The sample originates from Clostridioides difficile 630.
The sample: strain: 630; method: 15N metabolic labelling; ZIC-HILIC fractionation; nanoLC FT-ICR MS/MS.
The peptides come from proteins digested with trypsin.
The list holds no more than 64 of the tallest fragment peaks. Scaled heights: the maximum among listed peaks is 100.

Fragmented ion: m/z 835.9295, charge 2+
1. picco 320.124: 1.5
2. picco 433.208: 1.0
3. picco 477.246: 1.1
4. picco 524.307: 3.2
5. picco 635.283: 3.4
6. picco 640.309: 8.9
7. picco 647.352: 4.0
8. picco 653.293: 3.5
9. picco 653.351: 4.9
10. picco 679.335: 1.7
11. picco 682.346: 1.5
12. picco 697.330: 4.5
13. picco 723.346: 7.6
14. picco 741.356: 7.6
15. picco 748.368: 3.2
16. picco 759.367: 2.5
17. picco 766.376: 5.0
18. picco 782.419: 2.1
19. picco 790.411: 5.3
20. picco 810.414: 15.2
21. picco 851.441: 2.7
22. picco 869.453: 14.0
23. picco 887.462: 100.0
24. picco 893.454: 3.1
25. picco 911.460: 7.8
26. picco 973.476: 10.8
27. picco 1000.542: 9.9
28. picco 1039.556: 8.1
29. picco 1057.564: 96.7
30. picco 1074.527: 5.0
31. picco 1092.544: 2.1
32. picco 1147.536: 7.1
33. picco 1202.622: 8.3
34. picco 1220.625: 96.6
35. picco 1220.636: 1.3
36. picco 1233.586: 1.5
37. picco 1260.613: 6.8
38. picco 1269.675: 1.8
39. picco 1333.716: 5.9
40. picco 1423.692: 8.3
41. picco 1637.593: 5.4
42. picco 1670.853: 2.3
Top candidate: SSYLYGLPHELYTK, 99%
PTMs: none
Chemical formula: C79H115N17O23
Monoisotopic mass: 1669.8352 Da
Mass error: +5.5 ppm
Share of listed intensity explained: 63%
Precursor neutral mass: 1669.844 Da
Residues whose order the peaks leave open: S1-Y3, T13-K14
Fragment assignments: b3-H2O = 320.124, b4-H2O = 433.208, internal LPHE = 477.246, y4 = 524.307, internal PHELY = 640.309, b6-H2O = 653.293, y5 = 653.351, internal PHELYT = 741.356, b7-H2O = 766.376, y6 = 790.411, y7-H2O = 869.453, y7 = 887.462, y8 = 1000.542, y9-H2O = 1039.556, y9 = 1057.564, b10 = 1147.536, y10-H2O = 1202.622, y10 = 1220.636, b11 = 1260.613, y11 = 1333.716, b12 = 1423.692, parent = 1670.853